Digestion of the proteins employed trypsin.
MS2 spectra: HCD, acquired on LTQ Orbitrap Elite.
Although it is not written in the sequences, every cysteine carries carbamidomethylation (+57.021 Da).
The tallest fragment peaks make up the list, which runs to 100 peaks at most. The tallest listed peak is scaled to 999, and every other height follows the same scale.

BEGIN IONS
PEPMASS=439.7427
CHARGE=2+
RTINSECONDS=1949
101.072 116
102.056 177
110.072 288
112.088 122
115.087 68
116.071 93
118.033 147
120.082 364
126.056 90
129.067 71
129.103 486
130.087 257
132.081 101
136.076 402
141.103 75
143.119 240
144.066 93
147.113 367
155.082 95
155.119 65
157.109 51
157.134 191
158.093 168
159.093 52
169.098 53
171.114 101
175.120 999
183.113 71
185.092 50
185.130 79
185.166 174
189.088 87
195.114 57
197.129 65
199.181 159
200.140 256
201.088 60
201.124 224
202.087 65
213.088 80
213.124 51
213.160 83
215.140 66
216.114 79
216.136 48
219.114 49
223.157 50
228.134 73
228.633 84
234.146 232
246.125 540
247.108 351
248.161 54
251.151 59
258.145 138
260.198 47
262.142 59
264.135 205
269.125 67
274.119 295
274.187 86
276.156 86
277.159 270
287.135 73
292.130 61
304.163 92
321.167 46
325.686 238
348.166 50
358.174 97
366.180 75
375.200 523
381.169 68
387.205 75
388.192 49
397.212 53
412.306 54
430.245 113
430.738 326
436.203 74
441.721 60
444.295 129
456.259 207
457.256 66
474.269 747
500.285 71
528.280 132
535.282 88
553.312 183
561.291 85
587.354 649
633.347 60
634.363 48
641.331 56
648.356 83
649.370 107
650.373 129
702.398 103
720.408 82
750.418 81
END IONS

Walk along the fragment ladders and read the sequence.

The neutral mass of the precursor (m/z 439.7427, 2+) is 877.471 Da.

y ions: C-terminus first, starting mass water plus a proton (19.018):
y1 175.120: +156.102 = R
y2 304.163: +129.043 = E
y3 375.200: +71.037 = A
y4 474.269: +99.069 = V
y5 587.354: +113.085 = L/I
y6 750.418: +163.064 = Y
Gap from the last y ion to MH+: 128.06 = Q

Match = QYIVAER, mass (calc.) = 877.466 Da. The mass differences alone cannot distinguish L from I.

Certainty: 99%
Assigned peaks:
| m/z | ion |
|---|---|
| 175.120 | y1+ |
| 474.269 | y4+ |
| 587.354 | y5+ |
| 375.200 | y3+ |
| 136.076 | Imm-Y |
| 430.738 | precursor-H2O++ |
| 274.119 | b2-H2O+ |
| 456.259 | y4-H2O+ |
| 264.135 | a2+ |
| 102.056 | Imm-E |
| 158.093 | y1-NH3+ |
| 112.088 | Imm-R-NH3 |
| 101.072 | a1+ |
| 358.174 | y3-NH3+ |
| 304.163 | y2+ |
| 228.633 | y4-H2O++ |
| 750.418 | y6+ |
| 387.205 | b3-H2O+ |
| 287.135 | y2-NH3+ |
| 292.130 | b2+ |
| 157.109 | y1-H2O+ |
| 388.192 | b3-NH3+ |